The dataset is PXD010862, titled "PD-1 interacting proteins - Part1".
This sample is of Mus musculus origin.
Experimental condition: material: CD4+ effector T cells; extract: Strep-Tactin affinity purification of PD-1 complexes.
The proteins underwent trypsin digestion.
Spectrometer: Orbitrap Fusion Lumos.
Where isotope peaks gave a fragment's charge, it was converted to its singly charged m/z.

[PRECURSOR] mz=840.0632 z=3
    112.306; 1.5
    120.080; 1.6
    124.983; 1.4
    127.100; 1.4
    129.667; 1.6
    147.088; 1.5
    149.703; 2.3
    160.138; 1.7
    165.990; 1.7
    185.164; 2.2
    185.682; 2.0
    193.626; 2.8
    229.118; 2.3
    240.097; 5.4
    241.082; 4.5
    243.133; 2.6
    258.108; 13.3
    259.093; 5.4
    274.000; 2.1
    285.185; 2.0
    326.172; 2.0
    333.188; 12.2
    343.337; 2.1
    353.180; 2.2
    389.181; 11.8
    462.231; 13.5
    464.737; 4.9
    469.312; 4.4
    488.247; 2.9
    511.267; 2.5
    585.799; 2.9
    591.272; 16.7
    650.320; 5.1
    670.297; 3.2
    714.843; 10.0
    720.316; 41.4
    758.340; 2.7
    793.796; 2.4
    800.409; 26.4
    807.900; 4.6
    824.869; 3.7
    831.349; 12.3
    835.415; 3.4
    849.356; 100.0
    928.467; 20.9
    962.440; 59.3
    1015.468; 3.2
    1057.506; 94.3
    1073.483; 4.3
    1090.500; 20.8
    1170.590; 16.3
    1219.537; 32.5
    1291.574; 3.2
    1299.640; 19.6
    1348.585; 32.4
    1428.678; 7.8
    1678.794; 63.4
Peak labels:
- y3, 333.188
- y4, 462.231
- y5, 591.272
- y6, 720.316
- y7, 849.356
- y8, 962.440
- y9, 1090.500
- y10, 1219.537
- y11, 1348.585
- b6, 800.409
- b7, 928.467
- b7++, 464.737
- b8, 1057.506
- b9, 1170.590
- b9++, 585.799
- b10, 1299.640
- b10++, 650.320
- b11, 1428.678
- b11++, 714.843
- b13++, 835.415
- y7-H2O, 831.349
- y9-NH3, 1073.483
- b5-NH3, 670.297
- internal QE-H2O, 240.097
- internal EE-H2O, 241.082
- internal EL, 243.133
- internal QE, 258.108
- internal EE, 259.093
Match: K(cam)MQQNIQELEEQLEEEESAR
P(correct): 35%
Runners-up: KM(cam)QQNIQELEEQLEEEESAR (30%)
The doubt is over which residue is modified.
Measured neutral mass: 2517.168 Da